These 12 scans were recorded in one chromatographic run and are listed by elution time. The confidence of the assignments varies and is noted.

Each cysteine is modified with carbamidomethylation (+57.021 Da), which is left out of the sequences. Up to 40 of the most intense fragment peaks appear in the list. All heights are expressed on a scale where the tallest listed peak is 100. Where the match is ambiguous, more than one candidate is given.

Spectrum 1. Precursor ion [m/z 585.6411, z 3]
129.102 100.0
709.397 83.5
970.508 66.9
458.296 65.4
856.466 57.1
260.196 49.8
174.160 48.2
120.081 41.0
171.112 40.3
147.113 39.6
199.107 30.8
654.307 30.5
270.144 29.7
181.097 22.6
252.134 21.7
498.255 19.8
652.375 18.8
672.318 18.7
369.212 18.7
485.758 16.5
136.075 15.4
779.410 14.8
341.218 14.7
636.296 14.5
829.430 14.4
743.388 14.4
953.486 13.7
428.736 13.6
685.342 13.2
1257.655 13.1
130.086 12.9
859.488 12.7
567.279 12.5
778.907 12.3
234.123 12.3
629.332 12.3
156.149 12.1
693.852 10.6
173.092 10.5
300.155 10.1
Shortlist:
#1 PTAVESSINFGGHPTIK (confidence 99%)
Calculated monoisotopic mass: 1753.8999 Da
Bond coverage: 13 of 16
From protein: Phosphoenolpyruvate carboxykinase (ATP) (PCK1, A0A1D8PRM7)
Precursor neutral mass: 1753.901 Da
Order not shown by the fragments: G12-H13, P14-T15
Identified fragments:
- 147.113: y1 +K
- 260.196: y2 +I
- 458.296: y4 +PT
- 652.375: y6 +GH
- 709.397: y7 +G
- 856.466: y8 +F
- 428.736: y8++
- 970.508: y9 +N
- 485.758: y9++
- 1257.655: y12 +SSI
- 629.332: y12++
- 693.852: y13++ +E
- 743.388: y14++ +V
- 778.907: y15++ +A
- 829.430: y16++ +T
- 199.107: b2 +PT
- 270.144: b3 +A
- 369.212: b4 +V
- 498.255: b5 +E
- 672.318: b7 +SS
- 129.102: y1-H2O
- 130.086: y1-NH3
- 953.486: y9-NH3
- 685.342: y13-NH3++
- 181.097: b2-H2O
- 252.134: b3-H2O
- 567.279: b6-H2O
- 654.307: b7-H2O
- 171.112: a2
- 341.218: a4
- 173.092: int. TA
- 300.155: int. AVE
- 120.081: F immonium
- 779.410: y15++ iso1

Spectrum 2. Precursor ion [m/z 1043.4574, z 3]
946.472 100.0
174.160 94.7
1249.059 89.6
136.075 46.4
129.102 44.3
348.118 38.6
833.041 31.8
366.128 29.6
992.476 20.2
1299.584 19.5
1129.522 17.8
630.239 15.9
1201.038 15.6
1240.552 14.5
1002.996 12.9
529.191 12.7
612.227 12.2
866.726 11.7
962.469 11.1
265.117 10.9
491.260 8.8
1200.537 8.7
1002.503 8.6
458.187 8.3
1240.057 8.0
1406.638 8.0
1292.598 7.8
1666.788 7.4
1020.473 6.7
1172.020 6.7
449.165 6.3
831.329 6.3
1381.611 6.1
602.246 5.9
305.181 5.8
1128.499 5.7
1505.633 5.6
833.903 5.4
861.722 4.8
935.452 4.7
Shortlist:
#1 DSYYTPGSTDNCVFLNYHGGSGSGVWSAK picked at isotope +2 (confidence 99%)
Calculated monoisotopic mass: 3125.3461 Da
Bond coverage: 14 of 28
From protein: Probable circularly permuted 1,3-beta-glucanase TOS1 (TOS1, A0A1D8PJA8)
Precursor neutral mass: 3127.350 Da (M+2 peak)
Order not shown by the fragments: D1-Y3, T9-D10, N11-V13, F14-L15, Y17-H18, G20-V25, S27-K29
Identified fragments:
- 305.181: y3 +SAK
- 491.260: y4 +W
- 935.452: y10
- 992.476: y11 +G
- 1292.598: y13 +YH
- 1406.638: y14 +N
- 1666.788: y16 +FL
- 833.903: y16++
- 1020.473: y19++ +NCV
- 1128.499: y21++ +TD
- 1172.020: y22++ +S
- 1200.537: y23++ +G
- 1249.059: y24++ +P
- 1299.584: y25++ +T
- 366.128: b3 +DSY
- 529.191: b4 +Y
- 630.239: b5 +T
- 129.102: y1-H2O
- 1240.057: y24-H2O++
- 1240.552: y24-NH3++
- 348.118: b3-H2O
- 612.227: b5-H2O
- 602.246: a5
- 265.117: int. YT
- 458.187: int. PGSTD
- 136.075: Y immonium
- 1201.038: y23++ iso1

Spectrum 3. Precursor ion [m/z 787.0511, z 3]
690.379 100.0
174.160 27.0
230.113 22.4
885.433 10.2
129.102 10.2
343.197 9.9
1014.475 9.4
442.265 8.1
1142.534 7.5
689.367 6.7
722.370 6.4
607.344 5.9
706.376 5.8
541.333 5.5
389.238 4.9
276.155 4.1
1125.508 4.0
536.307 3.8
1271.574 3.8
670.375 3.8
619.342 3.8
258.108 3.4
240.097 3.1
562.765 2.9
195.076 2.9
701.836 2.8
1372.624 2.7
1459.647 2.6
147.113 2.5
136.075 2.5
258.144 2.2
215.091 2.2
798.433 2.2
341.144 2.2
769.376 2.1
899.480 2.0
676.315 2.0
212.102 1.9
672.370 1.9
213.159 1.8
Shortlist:
#1 TQIVVEQTSTEQEYDAFLEK picked at isotope +1 (confidence 99%)
Calculated monoisotopic mass: 2357.1275 Da
Bond coverage: 18 of 19
From protein: Cofilin (COF1, A0A1D8PMW6)
Precursor neutral mass: 2358.131 Da (M+1 peak)
Order not shown by the fragments: T1-Q2
Identified fragments:
- 147.113: y1 +K
- 276.155: y2 +E
- 389.238: y3 +L
- 536.307: y4 +F
- 607.344: y5 +A
- 722.370: y6 +D
- 885.433: y7 +Y
- 1014.475: y8 +E
- 1142.534: y9 +Q
- 1271.574: y10 +E
- 1372.624: y11 +T
- 1459.647: y12 +S
- 230.113: b2 +TQ
- 343.197: b3 +I
- 442.265: b4 +V
- 541.333: b5 +V
- 670.375: b6 +E
- 798.433: b7 +Q
- 899.480: b8 +T
- 129.102: y1-H2O
- 258.144: y2-H2O
- 1125.508: y9-NH3
- 562.765: y9-H2O++
- 212.102: b2-H2O
- 213.159: int. IV
- 240.097: int. EQ-H2O
- 258.108: int. EQ
- 136.075: Y immonium

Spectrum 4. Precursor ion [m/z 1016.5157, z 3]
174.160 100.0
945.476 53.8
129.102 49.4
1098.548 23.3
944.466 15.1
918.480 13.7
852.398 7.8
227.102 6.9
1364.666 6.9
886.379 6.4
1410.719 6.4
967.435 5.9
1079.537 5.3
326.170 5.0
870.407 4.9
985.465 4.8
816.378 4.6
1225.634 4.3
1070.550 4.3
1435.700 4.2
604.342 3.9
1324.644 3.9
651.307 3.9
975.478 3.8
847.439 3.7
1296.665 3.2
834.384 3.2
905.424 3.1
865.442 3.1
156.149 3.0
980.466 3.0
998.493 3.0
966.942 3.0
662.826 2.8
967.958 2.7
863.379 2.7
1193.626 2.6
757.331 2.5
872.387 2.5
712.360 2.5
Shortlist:
#1 RVGAVGENDSIPEVSTAGDIDVTLNEFNK picked at isotope +1 (confidence 90%)
Calculated monoisotopic mass: 3045.4891 Da
Bond coverage: 9 of 28
From protein: Elongation factor 3 (CEF3, P25997)
Precursor neutral mass: 3046.525 Da (M+1 peak)
Order not shown by the fragments: R1-S10, P12-E13, S15-T16, G18-I20, D21-V22, T23-L24, N25-K29
Identified fragments:
- 651.307: y5
- 865.442: y7 +TL
- 1079.537: y9 +DV
- 1364.666: y12 +GDI
- 1435.700: y13 +A
- 985.465: b10
- 1098.548: b11 +I
- 1324.644: b13 +PE
- 662.826: b13++
- 712.360: b14++ +V
- 129.102: y1-H2O
- 975.478: b20-H2O++
- 1070.550: a11

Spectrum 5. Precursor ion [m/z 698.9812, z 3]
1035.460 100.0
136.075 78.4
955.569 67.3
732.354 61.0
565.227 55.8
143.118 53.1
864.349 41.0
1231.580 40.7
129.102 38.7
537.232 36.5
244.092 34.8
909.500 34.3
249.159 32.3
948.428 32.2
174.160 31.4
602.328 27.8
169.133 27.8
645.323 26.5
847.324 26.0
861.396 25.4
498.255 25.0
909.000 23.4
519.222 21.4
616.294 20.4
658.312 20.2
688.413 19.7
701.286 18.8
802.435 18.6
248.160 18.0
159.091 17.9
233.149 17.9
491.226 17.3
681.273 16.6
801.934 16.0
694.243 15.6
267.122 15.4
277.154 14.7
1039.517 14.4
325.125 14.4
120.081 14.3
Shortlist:
#1 GLN(deam)DWNYPVSSESFSYTK (confidence 60%)
#2 GLNDWN(deam)YPVSSESFSYTK (confidence 30%)
Precursor neutral mass: 2093.922 Da
Identified fragments (top candidate):
- 248.160: y2 +TK
- 498.255: y4 +SY
- 645.323: y5 +F
- 732.354: y6 +S
- 861.396: y7 +E
- 948.428: y8 +S
- 1035.460: y9 +S
- 1231.580: y11 +PV
- 616.294: y11++
- 701.286: b6
- 864.349: b7 +Y
- 129.102: y1-H2O
- 847.324: b7-NH3
- 143.118: a2
- 120.081: F immonium
- 136.075: Y immonium
- 159.091: W immonium

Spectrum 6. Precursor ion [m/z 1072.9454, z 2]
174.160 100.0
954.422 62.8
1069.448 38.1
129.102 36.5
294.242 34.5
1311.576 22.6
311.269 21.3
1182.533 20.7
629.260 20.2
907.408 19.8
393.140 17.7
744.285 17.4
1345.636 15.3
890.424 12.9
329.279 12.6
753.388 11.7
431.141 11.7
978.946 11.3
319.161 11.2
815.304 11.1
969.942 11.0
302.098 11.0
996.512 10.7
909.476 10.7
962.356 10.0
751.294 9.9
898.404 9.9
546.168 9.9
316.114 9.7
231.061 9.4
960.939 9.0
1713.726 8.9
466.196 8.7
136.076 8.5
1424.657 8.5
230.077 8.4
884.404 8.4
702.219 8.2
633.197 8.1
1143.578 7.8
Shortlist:
#1 DDAEDSSLEIDPIDYM(ox)N(deam)GK picked at isotope +1 (confidence 75%)
#2 none of these (confidence 25%)
Precursor neutral mass: 2143.876 Da (M+1 peak)
Identified fragments:
- 319.161: y3 +N(deam)GK
- 466.196: y4 +M(ox)
- 629.260: y5 +Y
- 744.285: y6 +D
- 954.422: y8 +PI
- 1069.448: y9 +D
- 1182.533: y10 +I
- 1311.576: y11 +E
- 1424.657: y12 +L
- 231.061: b2 +DD
- 302.098: b3 +A
- 431.141: b4 +E
- 546.168: b5 +D
- 633.197: b6 +S
- 962.356: b9 +SLE
- 129.102: y1-H2O
- 890.424: y8-CH4SO
- 702.219: b7-H2O
- 815.304: b8-H2O
- 316.114: int. DAE
- 751.294: int. PIDYM(ox)N(deam)
- 136.076: Y immonium

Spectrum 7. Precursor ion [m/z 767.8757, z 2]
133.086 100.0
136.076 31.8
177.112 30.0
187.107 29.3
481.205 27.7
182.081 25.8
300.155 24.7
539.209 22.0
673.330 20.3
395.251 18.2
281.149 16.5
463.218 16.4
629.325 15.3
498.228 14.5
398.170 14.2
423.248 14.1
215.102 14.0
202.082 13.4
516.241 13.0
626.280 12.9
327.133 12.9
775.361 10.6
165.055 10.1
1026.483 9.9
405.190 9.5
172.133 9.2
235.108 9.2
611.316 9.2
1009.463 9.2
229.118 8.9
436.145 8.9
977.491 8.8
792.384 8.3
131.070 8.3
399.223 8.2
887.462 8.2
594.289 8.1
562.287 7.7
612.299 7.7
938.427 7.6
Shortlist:
#1 NSNSLIYYALDVY (confidence 99%)
Calculated monoisotopic mass: 1533.7351 Da
Bond coverage: 7 of 12
From protein: pH-regulated antigen PRA1 (PRA1, P87020)
Precursor neutral mass: 1533.737 Da
Order not shown by the fragments: N1-S2, N3-L5, Y8-A9, L10-D11
Identified fragments:
- 182.081: y1 +Y
- 281.149: y2 +V
- 202.082: b2 +NS
- 516.241: b5 +NSL
- 629.325: b6 +I
- 792.384: b7 +Y
- 1026.483: b9 +YA
- 562.287: y5-H2O
- 498.228: b5-H2O
- 611.316: b6-H2O
- 612.299: b6-NH3
- 775.361: b7-NH3
- 938.427: b8-NH3
- 1009.463: b9-NH3
- 300.155: int. ALD
- 398.170: int. YYA
- 399.223: int. ALDV
- 463.218: int. YALD
- 136.076: Y immonium

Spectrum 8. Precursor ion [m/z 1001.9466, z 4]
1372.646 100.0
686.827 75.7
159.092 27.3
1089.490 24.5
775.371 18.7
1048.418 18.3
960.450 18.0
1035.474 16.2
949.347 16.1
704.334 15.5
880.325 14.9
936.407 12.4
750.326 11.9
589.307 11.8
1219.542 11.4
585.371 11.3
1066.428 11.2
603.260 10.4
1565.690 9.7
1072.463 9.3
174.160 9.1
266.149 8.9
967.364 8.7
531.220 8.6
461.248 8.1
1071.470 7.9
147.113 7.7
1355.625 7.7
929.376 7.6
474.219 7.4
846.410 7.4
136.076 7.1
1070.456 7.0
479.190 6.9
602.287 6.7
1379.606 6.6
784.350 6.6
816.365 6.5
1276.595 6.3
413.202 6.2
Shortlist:
#1 GSTDIEFWVGETGWPTDGSSYGDSVPSVENAADQWQK picked at isotope +2 (confidence 90%)
Calculated monoisotopic mass: 4001.7504 Da
Bond coverage: 16 of 36
From protein: Glucan 1,3-beta-glucosidase BGL2 (BGL2, Q5AMT2)
Precursor neutral mass: 4003.757 Da (M+2 peak)
Order not shown by the fragments: G1-I5, G10-G13, P15-V25, P26-V28, W35-Q36
Identified fragments:
- 147.113: y1 +K
- 461.248: y3 +WQ
- 589.307: y4 +Q
- 704.334: y5 +D
- 775.371: y6 +A
- 846.410: y7 +A
- 960.450: y8 +N
- 1089.490: y9 +E
- 1372.646: y12 +PSV
- 686.827: y12++
- 1219.542: y23++
- 474.219: b5
- 603.260: b6 +E
- 750.326: b7 +F
- 936.407: b8 +W
- 1035.474: b9 +V
- 1379.606: b13
- 1565.690: b14 +W
- 1072.463: y9-NH3
- 1355.625: y12-NH3
- 413.202: int. PSVE
- 136.076: Y immonium
- 159.092: W immonium

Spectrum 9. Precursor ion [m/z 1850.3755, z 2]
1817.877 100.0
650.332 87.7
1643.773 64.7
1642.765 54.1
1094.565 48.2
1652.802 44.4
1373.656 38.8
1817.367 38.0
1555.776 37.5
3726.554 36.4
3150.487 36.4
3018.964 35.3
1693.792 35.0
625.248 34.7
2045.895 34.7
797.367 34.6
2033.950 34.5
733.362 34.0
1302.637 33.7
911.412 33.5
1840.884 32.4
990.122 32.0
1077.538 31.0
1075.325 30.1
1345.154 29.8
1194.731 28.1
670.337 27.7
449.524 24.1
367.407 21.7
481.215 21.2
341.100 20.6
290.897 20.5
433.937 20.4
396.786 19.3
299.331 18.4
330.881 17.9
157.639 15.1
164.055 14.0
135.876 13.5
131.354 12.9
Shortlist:
#1 GPGTPTWNAVLGWSLDGTSASPGDTFTLNM(ox)PCVFK picked at isotope +2 (confidence 55%)
#2 none of these (confidence 45%)
Precursor neutral mass: 3698.736 Da (M+2 peak)
Identified fragments:
- 650.332: y5
- 797.367: y6 +M(ox)
- 911.412: y7 +N
- 1373.656: y11
- 1642.765: y14 +PGD
- 1094.565: b11
- 1652.802: b16
- 1077.538: b11-NH3
- 1817.367: parent-CH4SO++
- 1643.773: y14 iso1
- 1817.877: parent-CH4SO++ iso1

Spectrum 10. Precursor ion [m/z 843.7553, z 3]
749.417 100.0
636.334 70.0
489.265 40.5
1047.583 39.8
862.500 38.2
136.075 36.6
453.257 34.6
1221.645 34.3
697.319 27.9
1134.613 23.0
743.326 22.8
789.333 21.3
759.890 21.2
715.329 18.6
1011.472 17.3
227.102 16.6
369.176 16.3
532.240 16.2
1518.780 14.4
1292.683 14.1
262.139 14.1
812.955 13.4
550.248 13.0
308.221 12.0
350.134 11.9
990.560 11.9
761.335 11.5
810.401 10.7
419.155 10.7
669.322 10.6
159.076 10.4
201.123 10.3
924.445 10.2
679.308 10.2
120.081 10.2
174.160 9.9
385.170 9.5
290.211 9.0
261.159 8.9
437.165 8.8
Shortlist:
#1 N(deam)AYSLFLNSPEASSGQIIFGGIDK (confidence 98%)
Calculated monoisotopic mass: 2528.2435 Da
Bond coverage: 17 of 23
Precursor neutral mass: 2528.244 Da
Order not shown by the fragments: N1-Y3, P10-E11, G20-I22, D23-K24
Identified fragments:
- 262.139: y2 +DK
- 489.265: y5 +GGI
- 636.334: y6 +F
- 749.417: y7 +I
- 862.500: y8 +I
- 990.560: y9 +Q
- 1047.583: y10 +G
- 1134.613: y11 +S
- 1221.645: y12 +S
- 1292.683: y13 +A
- 1518.780: y15 +PE
- 759.890: y15++
- 350.134: b3 +N(deam)AY
- 437.165: b4 +S
- 550.248: b5 +L
- 697.319: b6 +F
- 810.401: b7 +L
- 924.445: b8 +N
- 1011.472: b9 +S
- 419.155: b4-H2O
- 532.240: b5-H2O
- 679.308: b6-H2O
- 159.076: a2
- 669.322: a6
- 201.123: int. SL
- 227.102: int. PE
- 261.159: int. LF
- 385.170: int. SPEA
- 120.081: F immonium
- 136.075: Y immonium

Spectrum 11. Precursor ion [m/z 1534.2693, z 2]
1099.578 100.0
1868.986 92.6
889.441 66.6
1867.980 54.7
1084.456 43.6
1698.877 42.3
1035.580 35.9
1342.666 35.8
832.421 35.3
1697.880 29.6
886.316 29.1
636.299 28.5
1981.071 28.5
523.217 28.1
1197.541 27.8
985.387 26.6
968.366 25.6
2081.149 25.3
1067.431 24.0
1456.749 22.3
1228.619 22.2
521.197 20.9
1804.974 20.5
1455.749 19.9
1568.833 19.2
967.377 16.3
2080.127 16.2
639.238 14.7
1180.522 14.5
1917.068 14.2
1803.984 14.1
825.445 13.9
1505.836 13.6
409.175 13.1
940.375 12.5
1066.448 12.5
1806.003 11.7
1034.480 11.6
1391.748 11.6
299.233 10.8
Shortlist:
#1 YGGNEYSDVVIGIELLNEPLGPVLNM(ox)DK picked at isotope +3 (confidence 99%)
Calculated monoisotopic mass: 3063.5111 Da
Bond coverage: 16 of 27
From protein: Glucan 1,3-beta-glucosidase (XOG1, P29717)
Precursor neutral mass: 3066.524 Da (M+3 peak)
Order not shown by the fragments: Y1-E5, Y6-D8, G12-I13, P19-L20, P22-V23, M26-K28
Identified fragments:
- 409.175: y3 +M(ox)DK
- 523.217: y4 +N
- 636.299: y5 +L
- 832.421: y7 +PV
- 889.441: y8 +G
- 1099.578: y10 +PL
- 1228.619: y11 +E
- 1342.666: y12 +N
- 1455.749: y13 +L
- 1568.833: y14 +L
- 1697.880: y15 +E
- 1867.980: y17 +GI
- 1981.071: y18 +I
- 2080.127: y19 +V
- 521.197: b5
- 886.316: b8 +YSD
- 985.387: b9 +V
- 1084.456: b10 +V
- 1197.541: b11 +I
- 825.445: y8-CH4SO
- 1035.580: y10-CH4SO
- 1391.748: y13-CH4SO
- 1803.984: y17-CH4SO
- 1917.068: y18-CH4SO
- 967.377: b9-H2O
- 968.366: b9-NH3
- 1066.448: b10-H2O
- 1067.431: b10-NH3
- 1180.522: b11-NH3
- 1456.749: y13 iso1
- 1698.877: y15 iso1
- 1804.974: y17-CH4SO iso1
- 1868.986: y17 iso1

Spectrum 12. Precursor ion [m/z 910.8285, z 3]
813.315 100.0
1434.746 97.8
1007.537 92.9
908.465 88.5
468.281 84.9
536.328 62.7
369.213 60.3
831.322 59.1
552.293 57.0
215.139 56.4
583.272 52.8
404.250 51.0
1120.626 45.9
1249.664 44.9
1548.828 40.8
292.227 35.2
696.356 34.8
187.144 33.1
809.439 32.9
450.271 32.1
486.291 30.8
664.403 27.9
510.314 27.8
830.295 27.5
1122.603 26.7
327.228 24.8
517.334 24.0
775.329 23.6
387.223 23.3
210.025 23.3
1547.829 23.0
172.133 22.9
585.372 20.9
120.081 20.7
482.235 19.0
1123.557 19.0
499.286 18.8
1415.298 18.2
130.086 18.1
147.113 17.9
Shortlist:
#1 TLATVPELNEIIGQELVDEFISGIK picked at isotope +2 (confidence 95%)
Calculated monoisotopic mass: 2727.4582 Da
Bond coverage: 13 of 24
From protein: Mannose-6-phosphate isomerase (PMI1, P34948)
Precursor neutral mass: 2729.464 Da (M+2 peak)
Order not shown by the fragments: T1-L2, A3-T4, P6-I11, G13-Q14, D18-E19, S22-I24
Identified fragments:
- 147.113: y1 +K
- 404.250: y4 +SGI
- 517.334: y5 +I
- 664.403: y6 +F
- 908.465: y8 +DE
- 1007.537: y9 +V
- 1120.626: y10 +L
- 1249.664: y11 +E
- 1434.746: y13 +GQ
- 1547.829: y14 +I
- 215.139: b2 +TL
- 387.223: b4 +AT
- 486.291: b5 +V
- 130.086: y1-NH3
- 369.213: b4-H2O
- 468.281: b5-H2O
- 187.144: a2
- 583.272: int. PELNE
- 696.356: int. PELNEI
- 120.081: F immonium
- 1548.828: y14 iso1

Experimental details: Organism: Candida albicans. Proteomic identification of proteins carried by extracellular vesicles isolated from 48-h biofilms of Candida albicans, used to study the vesicles' roles in caspofungin tolerance, biofilm detachment and proteolytic activity. The deposited run covers vesicles from strain SC5314. Sample conditions: strain: SC5314; material: biofilm-derived extracellular vesicles; medium: RPMI 1640 with HEPES; time: 48 h biofilm growth. The peptides result from digestion with trypsin. Source instrument: Q Exactive HF.